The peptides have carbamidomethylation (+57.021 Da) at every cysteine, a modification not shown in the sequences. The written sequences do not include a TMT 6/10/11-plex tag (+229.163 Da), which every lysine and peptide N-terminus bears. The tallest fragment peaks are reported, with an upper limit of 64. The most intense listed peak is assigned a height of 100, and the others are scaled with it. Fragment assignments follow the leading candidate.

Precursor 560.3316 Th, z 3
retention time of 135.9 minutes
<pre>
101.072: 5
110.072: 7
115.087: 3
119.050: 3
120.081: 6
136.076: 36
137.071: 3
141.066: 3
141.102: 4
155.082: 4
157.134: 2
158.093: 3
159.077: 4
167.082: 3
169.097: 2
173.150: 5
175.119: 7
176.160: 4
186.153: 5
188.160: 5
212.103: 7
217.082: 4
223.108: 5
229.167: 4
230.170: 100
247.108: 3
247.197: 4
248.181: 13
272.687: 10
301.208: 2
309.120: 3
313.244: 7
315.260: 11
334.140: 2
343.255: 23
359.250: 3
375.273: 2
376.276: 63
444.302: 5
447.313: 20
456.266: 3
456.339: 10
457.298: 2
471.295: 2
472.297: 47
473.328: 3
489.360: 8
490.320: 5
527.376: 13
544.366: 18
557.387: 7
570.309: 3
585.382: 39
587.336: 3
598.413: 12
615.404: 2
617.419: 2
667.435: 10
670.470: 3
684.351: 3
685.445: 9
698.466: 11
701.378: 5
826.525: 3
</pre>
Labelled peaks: y1 +K at 376.276, y2 +A at 447.313, y3 +P at 544.366, y3^2 at 272.687, y4 +A at 615.404, b1 +L at 343.255, b2 +L at 456.339, b3 +A at 527.376, b4 +A at 598.413, b5 +S at 685.445, y1-17 at 359.250, b5-18 at 667.435, a1 at 315.260, Y immonium at 136.076, intact tag at 230.170
Candidate: LLAASYTDAPAK
Match confidence: very high, 99%
PTMs: only the fixed ones | Monoisotopic mass: 1677.9707 Da | Mass error: +1.3 ppm | Explained intensity: 54%

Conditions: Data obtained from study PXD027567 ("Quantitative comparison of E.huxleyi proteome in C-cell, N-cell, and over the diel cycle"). Taxon: Emiliania huxleyi. Proteolysis was carried out with trypsin. Recorded with HCD fragmentation (instrument: Q Exactive HF).